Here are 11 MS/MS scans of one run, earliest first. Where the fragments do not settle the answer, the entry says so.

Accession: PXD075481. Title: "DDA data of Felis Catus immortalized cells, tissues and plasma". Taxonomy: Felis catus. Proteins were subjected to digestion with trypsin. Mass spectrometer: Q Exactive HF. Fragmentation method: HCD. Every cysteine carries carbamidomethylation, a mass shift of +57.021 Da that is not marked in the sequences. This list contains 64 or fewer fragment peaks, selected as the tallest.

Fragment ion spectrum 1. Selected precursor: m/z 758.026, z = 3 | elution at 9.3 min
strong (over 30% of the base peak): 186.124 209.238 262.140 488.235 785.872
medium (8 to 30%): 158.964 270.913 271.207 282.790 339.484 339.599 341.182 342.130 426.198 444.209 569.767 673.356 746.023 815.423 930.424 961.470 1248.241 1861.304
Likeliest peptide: EGKEEKPDKDGQDAAGKPEDK isolated at M+1
P(correct): 0.90
Bonds covered: 6 of 20
Neutral mass: 2271.056 Da (M+1 peak)
Fragment ions: 186.124 int GK, 262.140 y2, 341.182 int KPD, 342.130 int PED, 426.198 b4-H2O, 444.209 b4, 488.235 y4, 569.767 b10-H2O++, 673.356 y6, 785.872 y15++, 815.423 y8

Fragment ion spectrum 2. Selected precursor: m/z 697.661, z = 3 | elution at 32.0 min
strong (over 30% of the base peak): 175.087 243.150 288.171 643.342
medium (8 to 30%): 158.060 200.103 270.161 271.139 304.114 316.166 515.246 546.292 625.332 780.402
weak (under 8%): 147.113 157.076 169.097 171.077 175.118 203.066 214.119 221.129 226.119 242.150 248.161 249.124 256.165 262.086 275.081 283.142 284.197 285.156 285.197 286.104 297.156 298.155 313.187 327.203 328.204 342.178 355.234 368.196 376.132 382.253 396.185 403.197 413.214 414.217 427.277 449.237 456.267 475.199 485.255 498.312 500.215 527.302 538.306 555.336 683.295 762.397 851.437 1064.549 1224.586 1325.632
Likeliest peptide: WLSETFTCNVAHPPSNTK isolated at M+2
P(correct): 0.99
Bonds covered: 10 of 17
Neutral mass: 2089.961 Da (M+2 peak)
Fragment ions: 147.113 y1, 248.161 y2, 285.156 int NVA, 376.132 int TCN, 396.185 int PPSN, 449.237 y4, 475.199 int TCNV, 546.292 y5, 625.332 y6-H2O, 643.342 y6, 762.397 y7-H2O, 780.402 y7, 851.437 y8, 1064.549 y10, 1224.586 y11, 1325.632 y12

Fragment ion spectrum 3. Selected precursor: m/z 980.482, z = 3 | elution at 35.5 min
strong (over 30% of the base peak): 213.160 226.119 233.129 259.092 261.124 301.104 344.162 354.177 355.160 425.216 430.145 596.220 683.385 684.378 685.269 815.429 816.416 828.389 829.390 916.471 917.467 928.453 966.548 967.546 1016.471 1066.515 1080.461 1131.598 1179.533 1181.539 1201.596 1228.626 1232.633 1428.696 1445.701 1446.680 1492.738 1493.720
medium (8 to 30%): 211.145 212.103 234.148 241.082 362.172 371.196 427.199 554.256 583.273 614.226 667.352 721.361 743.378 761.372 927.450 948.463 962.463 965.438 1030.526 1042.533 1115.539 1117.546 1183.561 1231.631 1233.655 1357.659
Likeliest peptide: IVQTYHVNM[Oxidation]AGTNPYTTITPQEIN[Deamidated]SK isolated at M+2
P(correct): 0.60
Next best: IVQTYHVNM[Oxidation]AGTNPYTTITPQ[Deamidated]EINSK isolated at M+2 - 0.15
Neutral mass: 2938.424 Da (M+2 peak)
Fragment ions under the best match: 213.160 b2, 234.148 y2, 816.416 y7, 917.467 y8, 1131.598 y10, 1232.633 y11, 1428.696 b13-NH3, 1445.701 b13, 1492.738 y13

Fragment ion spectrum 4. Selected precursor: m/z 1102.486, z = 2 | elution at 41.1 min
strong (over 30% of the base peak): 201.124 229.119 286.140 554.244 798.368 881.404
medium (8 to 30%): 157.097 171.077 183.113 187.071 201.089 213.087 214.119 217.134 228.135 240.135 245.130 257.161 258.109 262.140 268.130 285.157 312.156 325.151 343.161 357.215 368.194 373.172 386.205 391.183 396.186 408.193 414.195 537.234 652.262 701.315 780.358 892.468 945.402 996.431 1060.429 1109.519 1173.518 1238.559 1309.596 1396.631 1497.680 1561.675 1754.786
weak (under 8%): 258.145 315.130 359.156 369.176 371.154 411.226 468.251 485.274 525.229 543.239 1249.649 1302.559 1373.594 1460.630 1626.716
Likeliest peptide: VEGVGAETSAELDM[Oxidation]PFYEDK isolated at M+1
P(correct): 0.99
Bonds covered: 14 of 19
Neutral mass: 2202.957 Da (M+1 peak)
Fragment ions: 157.097 int GV, 187.071 int EG, 201.089 int AE, 201.124 a2, 214.119 int GVG, 217.134 int PF-CO, 228.135 int VGA, 229.119 b2, 245.130 int PF, 258.109 int GAE, 258.145 a3, 262.140 y2, 268.130 b3-H2O, 285.157 int GVGA, 286.140 b3, 343.161 int EGVG, 359.156 int GAET, 373.172 y3-H2O, 391.183 y3, 408.193 int PFY, 537.234 int PFYE, 554.244 y4, 652.262 int PFYED, 701.315 y5, 780.358 y6-H2O, 798.368 y6, 881.404 y7-CH4SO, 945.402 y7, 996.431 y8-CH4SO, 1060.429 y8, 1109.519 y9-CH4SO, 1173.518 y9, 1238.559 y10-CH4SO, 1302.559 y10, 1309.596 y11-CH4SO, 1373.594 y11, 1396.631 y12-CH4SO, 1460.630 y12, 1497.680 y13-CH4SO, 1561.675 y13, 1626.716 y14-CH4SO, 1754.786 y16-CH4SO

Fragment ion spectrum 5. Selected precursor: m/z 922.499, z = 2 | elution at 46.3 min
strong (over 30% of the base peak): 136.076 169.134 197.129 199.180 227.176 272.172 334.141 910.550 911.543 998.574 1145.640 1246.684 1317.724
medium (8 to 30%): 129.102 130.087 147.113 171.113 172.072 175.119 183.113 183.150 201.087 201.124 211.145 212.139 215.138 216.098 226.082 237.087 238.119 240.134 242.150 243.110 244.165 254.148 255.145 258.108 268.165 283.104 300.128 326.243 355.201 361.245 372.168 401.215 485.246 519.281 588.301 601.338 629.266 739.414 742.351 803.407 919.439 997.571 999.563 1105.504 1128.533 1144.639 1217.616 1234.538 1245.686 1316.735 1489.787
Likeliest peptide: GTPVASLDLEQEELTIK isolated at M+1
P(correct): 0.45
Next best: RVVILTVEERETM[Oxidation]PR - 0.10
Neutral mass: 1842.983 Da (M+1 peak)
Fragment ions under the best match: 129.102 y1-H2O, 130.087 y1-NH3, 147.113 y1, 238.119 b3-H2O, 355.201 b4, 361.245 y3, 1217.616 y10

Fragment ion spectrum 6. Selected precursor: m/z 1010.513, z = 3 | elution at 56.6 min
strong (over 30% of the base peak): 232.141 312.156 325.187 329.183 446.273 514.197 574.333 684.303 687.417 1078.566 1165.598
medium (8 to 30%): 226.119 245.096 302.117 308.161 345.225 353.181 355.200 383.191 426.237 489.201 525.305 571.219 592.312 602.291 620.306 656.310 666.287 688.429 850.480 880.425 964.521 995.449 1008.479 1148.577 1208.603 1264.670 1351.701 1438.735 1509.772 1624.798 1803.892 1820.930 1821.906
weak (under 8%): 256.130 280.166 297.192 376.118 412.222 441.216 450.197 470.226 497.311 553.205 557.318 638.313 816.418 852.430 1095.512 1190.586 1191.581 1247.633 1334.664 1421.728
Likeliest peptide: TVQPVPM[Oxidation]GPDGLPVDASSVSNNYIQTLGR isolated at M+1
P(correct): 0.70
Next best: TVQPVPMGP[Oxidation]DGLPVDASSVSNNYIQTLGR isolated at M+1 - 0.15; TVQPVP[Oxidation]MGPDGLPVDASSVSNNYIQTLGR isolated at M+1 - 0.15
Neutral mass: 3028.517 Da (M+1 peak)
Fragment ions under the best match: 226.119 int QP, 232.141 y2, 245.096 int PM[Oxidation], 302.117 int PM[Oxidation]G, 312.156 b3-NH3, 325.187 int VQP, 329.183 b3, 345.225 y3, 383.191 int PDGL, 426.237 b4, 441.216 int PVPM[Oxidation], 446.273 y4, 470.226 int PVDAS, 497.311 a5, 514.197 int PM[Oxidation]GPD, 525.305 b5, 571.219 int PM[Oxidation]GPDG, 574.333 y5, 687.417 y6, 850.480 y7, 964.521 y8, 1078.566 y9, 1095.512 b11, 1148.577 y10-NH3, 1165.598 y10, 1190.586 b12-H2O, 1191.581 b12-NH3, 1208.603 b12, 1247.633 y11-NH3, 1264.670 y11, 1334.664 y12-NH3, 1351.701 y12, 1438.735 y13, 1509.772 y14, 1624.798 y15, 1803.892 y17-NH3, 1820.930 y17

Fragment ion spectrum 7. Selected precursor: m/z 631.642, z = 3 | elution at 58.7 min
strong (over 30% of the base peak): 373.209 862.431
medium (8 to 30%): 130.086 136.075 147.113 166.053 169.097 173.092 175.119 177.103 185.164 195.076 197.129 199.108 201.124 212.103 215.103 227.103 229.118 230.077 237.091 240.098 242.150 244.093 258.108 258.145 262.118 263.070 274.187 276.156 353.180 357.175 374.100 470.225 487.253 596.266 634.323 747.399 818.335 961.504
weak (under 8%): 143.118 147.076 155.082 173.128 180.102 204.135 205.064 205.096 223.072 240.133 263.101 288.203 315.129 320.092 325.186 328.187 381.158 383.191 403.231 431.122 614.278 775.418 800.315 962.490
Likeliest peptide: EQLQDM[Oxidation]GLVDLFNPEK isolated at M+1
P(correct): 0.99
Bonds covered: 11 of 15
Neutral mass: 1891.904 Da (M+1 peak)
Fragment ions: 130.086 y1-NH3, 147.113 y1, 199.108 int PE-CO, 201.124 int DL-CO, 205.064 int M[Oxidation]G, 212.103 int NP, 215.103 int VD, 227.103 int PE, 229.118 int DL, 240.098 b2-H2O, 242.150 int QL, 244.093 int QD, 258.108 b2, 258.145 y2-H2O, 262.118 int FN, 263.070 int DM[Oxidation], 276.156 y2, 320.092 int DM[Oxidation]G, 328.187 int LVD, 353.180 b3-H2O, 357.175 int LQD, 373.209 y3, 470.225 y4-NH3, 487.253 y4, 596.266 b5-H2O, 614.278 b5, 634.323 y5, 747.399 y6, 818.335 b7, 862.431 y7, 961.504 y8

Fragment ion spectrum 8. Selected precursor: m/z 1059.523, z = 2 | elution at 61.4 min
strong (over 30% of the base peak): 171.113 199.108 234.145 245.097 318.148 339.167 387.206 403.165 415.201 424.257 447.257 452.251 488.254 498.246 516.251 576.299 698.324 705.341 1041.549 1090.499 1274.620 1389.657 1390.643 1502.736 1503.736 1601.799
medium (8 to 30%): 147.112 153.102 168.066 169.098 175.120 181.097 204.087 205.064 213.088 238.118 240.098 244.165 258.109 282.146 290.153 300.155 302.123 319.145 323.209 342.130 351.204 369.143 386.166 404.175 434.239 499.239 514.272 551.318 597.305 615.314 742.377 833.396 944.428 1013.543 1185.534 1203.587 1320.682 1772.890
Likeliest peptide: TPM[Oxidation]GIVLDALEQQEENVSK isolated at M+1
P(correct): 0.98
Bonds covered: 14 of 18
Neutral mass: 2117.031 Da (M+1 peak)
Fragment ions: 147.112 y1, 171.113 a2, 181.097 b2-H2O, 199.108 b2, 205.064 int M[Oxidation]G, 234.145 y2, 240.098 int EQ-H2O, 245.097 int PM[Oxidation], 258.109 int EQ, 282.146 b3-CH4SO, 300.155 int LDA, 318.148 a3, 339.167 b4-CH4SO, 386.166 int EQQ, 403.165 b4, 415.201 int PM[Oxidation]GI, 447.257 y4, 452.251 b5-CH4SO, 488.254 a5, 498.246 b5-H2O, 514.272 int PM[Oxidation]GIV, 516.251 b5, 551.318 b6-CH4SO, 576.299 y5, 597.305 b6-H2O, 615.314 b6, 705.341 y6, 833.396 y7, 944.428 y8-NH3, 1090.499 y9, 1203.587 y10, 1274.620 y11, 1389.657 y12, 1502.736 y13, 1503.736 y13 M+1, 1601.799 y14

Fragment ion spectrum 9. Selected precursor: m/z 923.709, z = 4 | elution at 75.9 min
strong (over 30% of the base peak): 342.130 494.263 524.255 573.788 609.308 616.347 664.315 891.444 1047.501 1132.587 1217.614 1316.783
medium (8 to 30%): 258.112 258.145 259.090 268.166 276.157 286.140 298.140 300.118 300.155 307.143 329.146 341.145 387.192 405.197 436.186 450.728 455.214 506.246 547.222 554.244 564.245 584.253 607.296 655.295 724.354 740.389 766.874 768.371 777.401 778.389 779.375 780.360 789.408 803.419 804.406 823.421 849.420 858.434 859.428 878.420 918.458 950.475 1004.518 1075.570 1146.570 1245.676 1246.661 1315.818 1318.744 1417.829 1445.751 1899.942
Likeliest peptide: VPAPEPPTEEVAVDTTSAPDELEALGALNLGTTEEK isolated at M+1
P(correct): 0.99
Bonds covered: 20 of 35
Neutral mass: 3690.807 Da (M+1 peak)
Fragment ions: 258.145 y2-H2O, 259.090 int EE, 268.166 b3, 276.157 y2, 286.140 int AVD, 298.140 int APE, 300.155 int EVA, 342.130 int PDE, 387.192 y3-H2O, 405.197 y3, 455.214 int PDEL, 494.263 b5, 506.246 y4, 554.244 int PPTEE, 584.253 int PDELE, 607.296 y5, 655.295 int PDELEA, 664.315 y6, 777.401 y7, 789.408 b8, 891.444 y8, 918.458 b9, 950.475 y18++, 1004.518 y9, 1047.501 b10, 1075.570 y10, 1132.587 y11, 1146.570 b11, 1217.614 b12, 1245.676 y12, 1445.751 y14, 1899.942 y18

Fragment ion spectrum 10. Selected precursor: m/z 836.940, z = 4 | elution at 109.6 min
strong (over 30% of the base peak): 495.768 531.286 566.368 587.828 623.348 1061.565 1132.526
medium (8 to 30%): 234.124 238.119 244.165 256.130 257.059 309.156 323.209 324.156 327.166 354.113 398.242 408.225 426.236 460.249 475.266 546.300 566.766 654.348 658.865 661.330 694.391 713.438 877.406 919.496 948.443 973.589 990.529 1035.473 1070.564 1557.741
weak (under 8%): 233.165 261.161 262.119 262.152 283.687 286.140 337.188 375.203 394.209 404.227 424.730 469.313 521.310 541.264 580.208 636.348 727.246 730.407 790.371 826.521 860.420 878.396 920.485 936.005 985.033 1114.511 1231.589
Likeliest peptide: LPGVGETPPAAALAAAAVDLPGTAVPSASEDAAAASR isolated at M+2
P(correct): 0.90
Bonds covered: 16 of 36
Neutral mass: 3343.731 Da (M+2 peak)
Fragment ions: 238.119 int PGT-H2O, 256.130 int PGT, 262.152 y2, 286.140 int VGE, 327.166 int PGTA, 337.188 int PPAA, 404.227 y4, 408.225 int PPAAA, 426.236 int PGTAV, 475.266 y5, 521.310 int PPAAAL, 541.264 int PGVGET, 546.300 y6, 566.766 y12++, 654.348 b7, 661.330 y7, 790.371 y8, 877.406 y9, 919.496 b10, 948.443 y10, 990.529 b11, 1035.473 y11, 1061.565 b12, 1114.511 y12-H2O, 1132.526 y12, 1231.589 y13, 1557.741 y17

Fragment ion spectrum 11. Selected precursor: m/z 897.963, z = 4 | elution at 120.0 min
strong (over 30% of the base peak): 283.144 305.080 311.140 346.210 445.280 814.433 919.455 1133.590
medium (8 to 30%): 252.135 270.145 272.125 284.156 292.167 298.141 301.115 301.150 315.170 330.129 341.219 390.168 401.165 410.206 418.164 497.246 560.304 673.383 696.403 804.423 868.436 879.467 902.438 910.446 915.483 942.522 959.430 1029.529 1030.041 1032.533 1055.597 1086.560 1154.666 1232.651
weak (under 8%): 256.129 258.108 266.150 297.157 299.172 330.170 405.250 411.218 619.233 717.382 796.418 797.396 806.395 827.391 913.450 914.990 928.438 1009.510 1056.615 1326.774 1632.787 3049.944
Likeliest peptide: YFVSSGSVTVNADSSVQLLAEEAVTLDMLDVGAAK isolated at M+2
P(correct): 0.75
Next best: YFVSSGSVTVN[Deamidated]ADSSVQLLAEEAVTLDMLDVGAAK isolated at M+1 - 0.10
Neutral mass: 3587.823 Da (M+2 peak)
Fragment ions under the best match: 272.125 int DVG, 283.144 a2, 299.172 int VGAA, 301.115 int NAD, 311.140 b2, 330.129 int AEE, 341.219 int VQL, 346.210 y4, 401.165 int AEEA, 410.206 b3, 445.280 y5, 497.246 b4, 560.304 y6, 673.383 y7, 804.423 y8, 827.391 b8, 902.438 y9-NH3, 910.446 b9-H2O, 919.455 y9, 928.438 b9, 1009.510 b10-H2O, 1032.533 y10, 1133.590 y11, 1232.651 y12, 1632.787 y16